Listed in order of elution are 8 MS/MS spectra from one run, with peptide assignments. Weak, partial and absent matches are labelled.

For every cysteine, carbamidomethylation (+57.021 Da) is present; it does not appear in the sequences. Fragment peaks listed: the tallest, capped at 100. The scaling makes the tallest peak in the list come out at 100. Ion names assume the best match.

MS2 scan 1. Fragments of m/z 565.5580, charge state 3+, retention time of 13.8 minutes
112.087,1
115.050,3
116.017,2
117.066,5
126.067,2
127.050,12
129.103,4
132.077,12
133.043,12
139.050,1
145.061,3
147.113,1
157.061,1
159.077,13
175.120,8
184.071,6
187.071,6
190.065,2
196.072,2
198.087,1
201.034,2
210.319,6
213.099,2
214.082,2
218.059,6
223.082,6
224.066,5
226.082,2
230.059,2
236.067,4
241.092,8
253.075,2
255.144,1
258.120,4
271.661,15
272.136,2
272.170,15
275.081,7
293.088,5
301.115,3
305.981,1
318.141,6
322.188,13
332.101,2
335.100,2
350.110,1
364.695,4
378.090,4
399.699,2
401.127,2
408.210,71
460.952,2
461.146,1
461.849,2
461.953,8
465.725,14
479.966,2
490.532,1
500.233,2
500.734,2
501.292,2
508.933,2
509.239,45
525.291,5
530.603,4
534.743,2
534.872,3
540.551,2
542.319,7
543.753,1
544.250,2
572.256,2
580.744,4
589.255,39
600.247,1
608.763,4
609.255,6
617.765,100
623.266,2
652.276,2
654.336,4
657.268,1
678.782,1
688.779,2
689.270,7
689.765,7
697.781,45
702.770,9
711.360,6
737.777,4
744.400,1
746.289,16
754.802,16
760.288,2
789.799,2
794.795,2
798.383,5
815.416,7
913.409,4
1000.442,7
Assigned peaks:
175.120 y1
272.170 y2
542.319 y4
271.661 y4(2+)
364.695 y6(2+)
815.416 y7
408.210 y7(2+)
465.725 y8(2+)
509.239 y9(2+)
589.255 y10(2+)
617.765 y11(2+)
697.781 y12(2+)
754.802 y13(2+)
187.071 b2
301.115 b3
461.146 b4
255.144 y2-NH3
525.291 y4-NH3
654.336 y5-NH3
711.360 y6-NH3
798.383 y7-NH3
399.699 y7-NH3(2+)
913.409 y8-NH3
1000.442 y9-NH3
500.233 y9-H2O(2+)
580.744 y10-NH3(2+)
608.763 y11-H2O(2+)
609.255 y11-NH3(2+)
688.779 y12-H2O(2+)
689.270 y12-NH3(2+)
746.289 y13-NH3(2+)
789.799 y14-NH3(2+)
159.077 a2
117.066 internal-SG-CO
127.050 internal-SG-H2O
145.061 internal-SG
190.065 internal-CG-CO
218.059 internal-CG
275.081 internal-NC
332.101 internal-NCG
378.090 internal-CGC
112.087 immonium R-NH3
133.043 immonium C(cam)
500.734 y9-H2O(2+) 13C
What it could be:
  (ac)-GSNCGCSDSGENRPR (highly likely)
Modified residues: acetylation on the N-terminus | Error: -0.7 ppm | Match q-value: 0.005

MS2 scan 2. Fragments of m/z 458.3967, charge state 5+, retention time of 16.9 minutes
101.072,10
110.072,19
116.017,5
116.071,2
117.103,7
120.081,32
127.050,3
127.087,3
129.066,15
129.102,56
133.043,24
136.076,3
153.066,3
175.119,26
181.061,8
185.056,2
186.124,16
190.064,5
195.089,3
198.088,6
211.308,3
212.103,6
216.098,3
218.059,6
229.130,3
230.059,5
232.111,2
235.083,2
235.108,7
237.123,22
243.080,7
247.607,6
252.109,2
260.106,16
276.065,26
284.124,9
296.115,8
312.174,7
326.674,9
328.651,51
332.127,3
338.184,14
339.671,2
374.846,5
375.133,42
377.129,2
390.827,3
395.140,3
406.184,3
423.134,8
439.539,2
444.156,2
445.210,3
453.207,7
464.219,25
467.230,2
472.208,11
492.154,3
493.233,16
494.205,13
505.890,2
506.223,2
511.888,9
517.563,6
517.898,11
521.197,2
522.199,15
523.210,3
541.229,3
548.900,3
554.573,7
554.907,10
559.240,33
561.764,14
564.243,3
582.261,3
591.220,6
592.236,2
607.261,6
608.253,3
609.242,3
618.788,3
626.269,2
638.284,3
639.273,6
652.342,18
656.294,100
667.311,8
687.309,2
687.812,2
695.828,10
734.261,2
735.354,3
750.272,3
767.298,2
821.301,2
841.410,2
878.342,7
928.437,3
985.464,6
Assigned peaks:
175.119 y1
312.174 y2
472.208 y3
559.240 y4
656.294 y5
328.651 y5(2+)
841.410 y7
928.437 y8
985.464 y9
493.233 y9(2+)
561.764 y10(2+)
374.846 y10(3+)
618.788 y11(2+)
667.311 y12(2+)
445.210 y12(3+)
695.828 y13(2+)
464.219 y13(3+)
517.563 y14(3+)
638.284 y17(3+)
260.106 b2
375.133 b3
522.199 b4
609.242 b5
541.229 y4-H2O
639.273 y5-NH3
687.309 y13-NH3(2+)
591.220 b5-H2O
232.111 a2
494.205 a4
186.124 internal-GK
190.064 internal-CG-CO
195.089 internal-HG
198.088 internal-SQ-H2O
212.103 internal-PN
216.098 internal-SQ
218.059 internal-CG
235.108 internal-FS
252.109 internal-NH
276.065 internal-CD
406.184 internal-GPNH
423.134 internal-CDF
101.072 immonium Q
110.072 immonium H
120.081 immonium F
133.043 immonium C(cam)
517.898 y14(3+) 13C
687.812 y13-NH3(2+) 13C
What it could be:
  VCDFSQCGPNHGSGKPSCHR with an M+1 precursor (almost certain)
Modified residues: only the fixed ones | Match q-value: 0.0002

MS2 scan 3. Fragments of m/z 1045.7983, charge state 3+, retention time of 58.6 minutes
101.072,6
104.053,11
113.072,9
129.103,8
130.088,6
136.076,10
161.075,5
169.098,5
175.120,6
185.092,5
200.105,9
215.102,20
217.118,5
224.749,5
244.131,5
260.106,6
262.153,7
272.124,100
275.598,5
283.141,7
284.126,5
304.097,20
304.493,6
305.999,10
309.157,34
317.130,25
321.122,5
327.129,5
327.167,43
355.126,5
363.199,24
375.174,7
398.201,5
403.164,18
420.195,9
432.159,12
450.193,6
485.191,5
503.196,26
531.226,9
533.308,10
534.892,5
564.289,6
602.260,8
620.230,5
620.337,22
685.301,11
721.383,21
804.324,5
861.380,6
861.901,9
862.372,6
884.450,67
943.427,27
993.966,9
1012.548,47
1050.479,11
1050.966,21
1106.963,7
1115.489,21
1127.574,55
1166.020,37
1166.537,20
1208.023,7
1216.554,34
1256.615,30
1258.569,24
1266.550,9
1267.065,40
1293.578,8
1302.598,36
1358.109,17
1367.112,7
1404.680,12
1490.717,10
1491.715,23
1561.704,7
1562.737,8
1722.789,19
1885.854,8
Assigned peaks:
175.120 y1
262.153 y2
363.199 y3
533.308 y5
620.337 y6
721.383 y7
884.450 y8
1012.548 y9
1127.574 y10
564.289 y10(2+)
1256.615 y11
1490.717 y13
861.380 y15(2+)
1050.966 y18(2+)
1115.489 y19(2+)
1166.020 y20(2+)
1216.554 y21(2+)
1267.065 y22(2+)
1302.598 y23(2+)
215.102 b2
272.124 b3
403.164 b4
531.226 b5
602.260 b6
1106.963 y19-NH3(2+)
1208.023 y21-NH3(2+)
1293.578 y23-H2O(2+)
1358.109 y24-NH3(2+)
685.301 b7-H2O
244.131 a3
375.174 a4
200.105 internal-QA
260.106 internal-MQ
304.097 internal-DGM
317.130 internal-GMQ
432.159 internal-DGMQ
101.072 immonium Q
104.053 immonium M
136.076 immonium Y
1491.715 y13 13C
What it could be:
  VDGMQATTTEN(deam)TYCASFEDKYTSGITSR with an M+1 precursor (highly likely)
Modified residues: deamidation on N11

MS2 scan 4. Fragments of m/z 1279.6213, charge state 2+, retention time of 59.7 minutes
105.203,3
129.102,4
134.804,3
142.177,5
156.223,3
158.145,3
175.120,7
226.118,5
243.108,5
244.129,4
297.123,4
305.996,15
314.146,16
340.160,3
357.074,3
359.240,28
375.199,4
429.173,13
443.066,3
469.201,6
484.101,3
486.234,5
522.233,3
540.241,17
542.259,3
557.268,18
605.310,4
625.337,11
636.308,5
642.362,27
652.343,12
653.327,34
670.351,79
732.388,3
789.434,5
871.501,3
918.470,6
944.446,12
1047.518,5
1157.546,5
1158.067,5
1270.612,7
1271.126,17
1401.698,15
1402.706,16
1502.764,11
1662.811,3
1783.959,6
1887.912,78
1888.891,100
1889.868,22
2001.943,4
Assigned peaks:
175.120 y1
359.240 y3
605.310 y5
789.434 y7
918.470 y8
1047.518 y9
1401.698 y12
1502.764 y13
1662.811 y14
1887.912 y16
944.446 y16(2+)
1157.546 y20(2+)
244.129 b2
486.234 b4
557.268 b5
670.351 b6
226.118 b2-H2O
340.160 b3-H2O
469.201 b4-NH3
540.241 b5-NH3
652.343 b6-H2O
653.327 b6-NH3
642.362 a6
1270.612 precursor-NH3(2+)
243.108 internal-NQ
314.146 internal-NQA
429.173 internal-DNQA
1402.706 y12 13C
What it could be:
  KDNQAIPQCTPEKEEAIMDALR with an M+1 precursor (highly likely)
Modified residues: only the fixed ones | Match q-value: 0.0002

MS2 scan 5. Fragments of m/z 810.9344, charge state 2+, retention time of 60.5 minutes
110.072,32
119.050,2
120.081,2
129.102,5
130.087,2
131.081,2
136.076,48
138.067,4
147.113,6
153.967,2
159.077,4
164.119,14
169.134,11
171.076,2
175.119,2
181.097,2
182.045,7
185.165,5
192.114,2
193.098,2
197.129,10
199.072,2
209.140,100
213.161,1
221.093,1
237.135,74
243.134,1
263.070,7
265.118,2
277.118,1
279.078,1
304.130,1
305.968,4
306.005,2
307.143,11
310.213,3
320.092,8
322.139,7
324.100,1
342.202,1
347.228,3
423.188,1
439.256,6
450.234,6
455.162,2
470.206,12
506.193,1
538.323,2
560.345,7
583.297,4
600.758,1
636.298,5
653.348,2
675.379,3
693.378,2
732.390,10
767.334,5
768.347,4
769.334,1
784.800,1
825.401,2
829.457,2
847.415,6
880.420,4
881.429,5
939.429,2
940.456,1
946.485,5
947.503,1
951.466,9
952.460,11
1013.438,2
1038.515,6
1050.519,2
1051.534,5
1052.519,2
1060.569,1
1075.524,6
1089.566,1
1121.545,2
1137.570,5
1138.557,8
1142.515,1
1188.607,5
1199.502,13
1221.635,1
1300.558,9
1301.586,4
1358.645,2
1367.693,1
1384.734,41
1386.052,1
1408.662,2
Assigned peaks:
147.113 y1
347.228 y3
560.345 y5
732.390 y7
847.415 y8
1075.524 y10
1188.607 y11
1384.734 y13
237.135 b2
675.379 b6
946.485 b9
129.102 y1-H2O
130.087 y1-NH3
1367.693 y13-NH3
1358.645 b13-NH3
209.140 a2
169.134 internal-VP-CO
185.165 internal-VI-CO
197.129 internal-VP
213.161 internal-VI
243.134 internal-IE
310.213 internal-PVI
342.202 internal-VIE
439.256 internal-PVIE
538.323 internal-PVIEV
653.348 internal-PVIEVD
110.072 immonium H
What it could be:
  HVPVIEVDGN(deam)NVTVK (more likely than not)
  HVPVIEVDGNN(deam)VTVK (less likely)
The doubt is over which residue is modified.

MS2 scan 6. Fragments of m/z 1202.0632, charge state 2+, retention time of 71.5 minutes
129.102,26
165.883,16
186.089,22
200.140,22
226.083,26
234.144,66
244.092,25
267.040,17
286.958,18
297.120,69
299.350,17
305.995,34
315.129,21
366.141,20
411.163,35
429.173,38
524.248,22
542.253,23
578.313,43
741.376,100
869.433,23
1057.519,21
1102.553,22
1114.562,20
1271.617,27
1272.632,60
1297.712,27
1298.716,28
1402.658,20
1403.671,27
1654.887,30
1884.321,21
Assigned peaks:
234.144 y2
578.313 y6
741.376 y7
869.433 y8
1271.617 y12
1402.658 y13
244.092 b2
315.129 b3
429.173 b4
542.253 b5
129.102 y1-H2O
226.083 b2-H2O
297.120 b3-H2O
411.163 b4-H2O
524.248 b5-H2O
186.089 internal-NA
1403.671 y13 13C
What it could be:
  ENANINGNTAMGTMLQYGSTVSK with an M+2 precursor (highly likely)
Modified residues: none | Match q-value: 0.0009

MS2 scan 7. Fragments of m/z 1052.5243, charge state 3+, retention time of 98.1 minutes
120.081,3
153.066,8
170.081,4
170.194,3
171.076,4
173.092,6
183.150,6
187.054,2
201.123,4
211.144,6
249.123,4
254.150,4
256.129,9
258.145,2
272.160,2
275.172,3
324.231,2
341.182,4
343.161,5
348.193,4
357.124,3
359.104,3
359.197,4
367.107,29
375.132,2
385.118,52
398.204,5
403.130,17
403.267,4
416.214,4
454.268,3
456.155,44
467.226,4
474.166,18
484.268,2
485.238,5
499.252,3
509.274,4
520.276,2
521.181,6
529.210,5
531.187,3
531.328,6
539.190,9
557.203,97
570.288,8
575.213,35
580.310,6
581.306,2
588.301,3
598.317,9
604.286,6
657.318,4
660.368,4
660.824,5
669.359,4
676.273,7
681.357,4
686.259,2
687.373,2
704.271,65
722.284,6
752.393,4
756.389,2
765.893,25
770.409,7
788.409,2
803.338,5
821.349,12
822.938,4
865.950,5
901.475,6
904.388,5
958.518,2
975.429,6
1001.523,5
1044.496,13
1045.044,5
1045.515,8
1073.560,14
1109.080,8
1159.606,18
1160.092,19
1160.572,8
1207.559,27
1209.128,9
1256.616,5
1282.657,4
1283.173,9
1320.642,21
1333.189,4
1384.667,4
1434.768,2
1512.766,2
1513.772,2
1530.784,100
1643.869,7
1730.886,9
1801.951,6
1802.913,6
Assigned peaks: none made
What it could be: unassigned

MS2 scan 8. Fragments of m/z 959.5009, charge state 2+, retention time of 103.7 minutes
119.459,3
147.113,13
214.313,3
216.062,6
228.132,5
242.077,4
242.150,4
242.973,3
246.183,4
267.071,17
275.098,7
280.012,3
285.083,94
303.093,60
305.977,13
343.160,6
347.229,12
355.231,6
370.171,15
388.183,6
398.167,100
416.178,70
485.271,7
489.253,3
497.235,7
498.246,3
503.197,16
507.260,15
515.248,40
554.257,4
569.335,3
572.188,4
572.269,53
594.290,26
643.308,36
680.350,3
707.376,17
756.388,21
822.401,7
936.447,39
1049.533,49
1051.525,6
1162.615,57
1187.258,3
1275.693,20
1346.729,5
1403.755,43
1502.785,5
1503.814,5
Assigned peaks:
147.113 y1
246.183 y2
347.229 y3
507.260 y4
594.290 y5
707.376 y6
822.401 y7
936.447 y8
1049.533 y9
1162.615 y10
1275.693 y11
1346.729 y12
1403.755 y13
216.062 b2
303.093 b3
416.178 b4
515.248 b5
572.269 b6
643.308 b7
756.388 b8
489.253 y4-H2O
285.083 b3-H2O
398.167 b4-H2O
497.235 b5-H2O
554.257 b6-H2O
275.098 a3
388.183 a4
228.132 internal-IN
242.150 internal-GAI
343.160 internal-IND
What it could be:
  (carb)-DGSLVGAILINDLSCTVK (highly likely)
Modified residues: carbamylation on the N-terminus | Error: -0.3 ppm | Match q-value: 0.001

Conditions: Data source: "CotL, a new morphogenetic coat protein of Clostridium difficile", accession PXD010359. The sample derives from Clostridioides difficile 630. Conditions of this sample: strain: 630; material: spores; extract: total spore proteins, urea 8 M. For digestion, trypsin was used. Fragmentation by HCD; spectra measured on Q Exactive HF.